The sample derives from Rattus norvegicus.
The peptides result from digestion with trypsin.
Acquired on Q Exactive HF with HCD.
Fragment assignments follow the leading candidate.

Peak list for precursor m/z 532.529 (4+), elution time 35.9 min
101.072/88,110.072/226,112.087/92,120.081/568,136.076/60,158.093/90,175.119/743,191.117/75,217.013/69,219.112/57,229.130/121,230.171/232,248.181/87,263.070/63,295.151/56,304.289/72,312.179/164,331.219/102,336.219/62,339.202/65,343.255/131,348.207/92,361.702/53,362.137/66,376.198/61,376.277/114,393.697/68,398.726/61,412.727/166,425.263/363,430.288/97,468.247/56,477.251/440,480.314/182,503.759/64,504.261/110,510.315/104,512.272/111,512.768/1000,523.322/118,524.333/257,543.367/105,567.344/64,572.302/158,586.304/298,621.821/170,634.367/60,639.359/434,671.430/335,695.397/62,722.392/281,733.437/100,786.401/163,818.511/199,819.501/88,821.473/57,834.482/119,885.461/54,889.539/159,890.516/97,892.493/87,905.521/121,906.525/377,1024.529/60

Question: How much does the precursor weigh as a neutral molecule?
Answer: The value is 2126.087 Da, the product of (m/z − 1.00728) and 4.

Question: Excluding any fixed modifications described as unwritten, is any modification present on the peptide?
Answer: Yes. What should be reported: a TMT 6/10/11-plex tag on the N-terminus and oxidation on M11.

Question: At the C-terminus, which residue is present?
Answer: Arginine, i.e. R.

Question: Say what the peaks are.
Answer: 175.119 = y1; 312.179 = y2; 425.263 = y3; 524.333 = y4; 639.359 = y5; 786.401 = y6; 393.697 = y6 2+; 885.461 = y7; 343.255 = b1; 480.314 = b2; 567.344 = b3; 348.207 = b4 2+; 412.727 = b5 2+; 477.251 = b6 2+; 1024.529 = b7; 512.768 = b7 2+; 586.304 = b8 2+; 621.821 = b9 2+; 158.093 = y1-NH3; 295.151 = y2-NH3; 722.392 = y6-CH4SO; 361.702 = y6-CH4SO 2+; 339.202 = b4-H2O 2+; 468.247 = b6-H2O 2+; 503.759 = b7-H2O 2+; 191.117 = internal AF-CO; 219.112 = internal AF; 263.070 = internal M(+15.99)D; 362.137 = internal VM(+15.99)D; 101.072 = Imm-Q; 110.072 = Imm-H; 112.087 = Imm-R-NH3; 120.081 = Imm-F; 230.171 = whole tag

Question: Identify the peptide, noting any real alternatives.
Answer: (+229.16)-IHSQEEAFAVM(+15.99)DVLHR (very strong, 99%)

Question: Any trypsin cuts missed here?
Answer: It has none.

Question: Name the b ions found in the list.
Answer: b1, b2, b3, b4, b5, b6, b7, b8 and b9.

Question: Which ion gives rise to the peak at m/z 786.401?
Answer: The peak at m/z 786.401 is y6: the last 6 residues (MDVLHR), charge 1+.

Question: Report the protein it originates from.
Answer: Pyridoxal kinase (Pdxk, O35331), residues 162 to 177; number of other genes with the same peptide: 1.